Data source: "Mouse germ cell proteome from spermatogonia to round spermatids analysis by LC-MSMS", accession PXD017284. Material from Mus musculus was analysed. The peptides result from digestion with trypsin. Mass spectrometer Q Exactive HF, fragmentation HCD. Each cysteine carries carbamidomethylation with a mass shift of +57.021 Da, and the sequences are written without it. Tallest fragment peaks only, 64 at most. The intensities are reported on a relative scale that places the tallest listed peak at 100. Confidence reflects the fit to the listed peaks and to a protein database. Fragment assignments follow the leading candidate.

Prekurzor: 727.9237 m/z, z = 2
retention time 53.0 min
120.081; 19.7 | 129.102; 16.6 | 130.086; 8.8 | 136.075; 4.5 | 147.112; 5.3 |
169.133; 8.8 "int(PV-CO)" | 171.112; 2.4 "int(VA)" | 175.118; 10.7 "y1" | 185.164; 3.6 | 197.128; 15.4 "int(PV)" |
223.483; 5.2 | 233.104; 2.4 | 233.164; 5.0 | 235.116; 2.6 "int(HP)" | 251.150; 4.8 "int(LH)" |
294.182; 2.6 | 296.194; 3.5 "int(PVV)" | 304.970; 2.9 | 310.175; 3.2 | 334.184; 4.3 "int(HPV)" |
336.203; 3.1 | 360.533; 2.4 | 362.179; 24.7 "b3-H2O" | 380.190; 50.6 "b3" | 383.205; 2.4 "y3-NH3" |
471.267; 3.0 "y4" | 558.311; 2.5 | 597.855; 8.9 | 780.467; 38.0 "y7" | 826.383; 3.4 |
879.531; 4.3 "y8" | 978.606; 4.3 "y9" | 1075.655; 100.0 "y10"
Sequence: ELHPVVPLVAPQR
Est. probability: 99%
Not ruled out: none found
PTMs: none; Molecular formula: C67H111N19O17; Calculated mass: 1453.8405 Da; Intensity explained: 74%; Backbone bonds with an ion: 6 of 12; Taxon: Mus musculus; Precursor neutral mass: 1453.833 Da